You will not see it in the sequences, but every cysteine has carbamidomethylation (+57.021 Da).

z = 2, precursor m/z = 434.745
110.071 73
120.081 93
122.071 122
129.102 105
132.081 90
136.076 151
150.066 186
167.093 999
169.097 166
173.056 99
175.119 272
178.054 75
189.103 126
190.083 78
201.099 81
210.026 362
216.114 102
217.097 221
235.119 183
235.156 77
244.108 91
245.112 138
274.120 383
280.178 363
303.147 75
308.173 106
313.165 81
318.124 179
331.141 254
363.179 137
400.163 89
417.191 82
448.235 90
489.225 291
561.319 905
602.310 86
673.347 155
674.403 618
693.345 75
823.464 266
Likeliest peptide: LGHLLCR (moderate, 75%)
Assignments: {"110.071": "imm. H", "175.119": "y1", "280.178": "a3", "308.173": "b3", "318.124": "y2-NH3", "448.235": "y3", "561.319": "y4"}

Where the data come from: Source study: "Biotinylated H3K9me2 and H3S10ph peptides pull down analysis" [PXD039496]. The analysed material came from Mus musculus. Recorded for this sample: strain: EGFP-SSC cell line; material: spermatogonial stem cell lysate; treatment: H3S10ph peptide bait; time: 48 h differentiation co-culture; extract: biotin-streptavidin peptide pull-down, on-bead digest. Proteins were proteolysed with trypsin. Instrument used: Orbitrap Fusion Lumos. Charge deconvolution was applied to those fragments whose charge was readable.